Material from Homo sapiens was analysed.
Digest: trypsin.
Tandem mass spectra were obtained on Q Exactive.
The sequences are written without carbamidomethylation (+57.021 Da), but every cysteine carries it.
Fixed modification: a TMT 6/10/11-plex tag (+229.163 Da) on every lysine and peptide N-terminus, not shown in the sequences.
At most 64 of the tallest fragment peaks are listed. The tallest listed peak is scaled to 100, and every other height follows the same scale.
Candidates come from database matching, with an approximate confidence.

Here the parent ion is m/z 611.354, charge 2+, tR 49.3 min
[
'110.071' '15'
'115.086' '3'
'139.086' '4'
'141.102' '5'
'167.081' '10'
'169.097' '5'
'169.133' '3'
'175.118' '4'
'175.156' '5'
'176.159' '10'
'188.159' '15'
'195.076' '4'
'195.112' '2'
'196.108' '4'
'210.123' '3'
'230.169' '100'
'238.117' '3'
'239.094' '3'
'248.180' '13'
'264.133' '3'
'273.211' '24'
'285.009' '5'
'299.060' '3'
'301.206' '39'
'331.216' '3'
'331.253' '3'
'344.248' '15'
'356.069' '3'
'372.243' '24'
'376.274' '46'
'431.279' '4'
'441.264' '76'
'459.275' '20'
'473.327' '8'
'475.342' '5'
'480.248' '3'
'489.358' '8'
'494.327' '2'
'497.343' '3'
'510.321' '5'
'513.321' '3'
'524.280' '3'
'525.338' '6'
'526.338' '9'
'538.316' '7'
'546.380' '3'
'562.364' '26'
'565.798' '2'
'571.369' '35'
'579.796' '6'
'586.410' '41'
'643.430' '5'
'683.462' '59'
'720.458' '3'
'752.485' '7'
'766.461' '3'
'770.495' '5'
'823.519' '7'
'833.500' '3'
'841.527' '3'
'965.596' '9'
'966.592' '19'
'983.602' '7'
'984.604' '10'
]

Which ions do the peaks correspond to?
376.274 = y1, 489.358 = y2, 586.410 = y3, 683.462 = y4, 301.206 = b1, 372.243 = b2, 752.485 = y5-H3PO4, 823.519 = y6-H3PO4, 441.264 = b3-H3PO4, 538.316 = b4-H3PO4, 273.211 = a1, 344.248 = a2, 562.364 = precursor-H3PO4++, 195.112 = internal PP, 230.169 = tag ion

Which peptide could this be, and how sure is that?
AAS(+79.97)PPLK
Posterior probability: 99%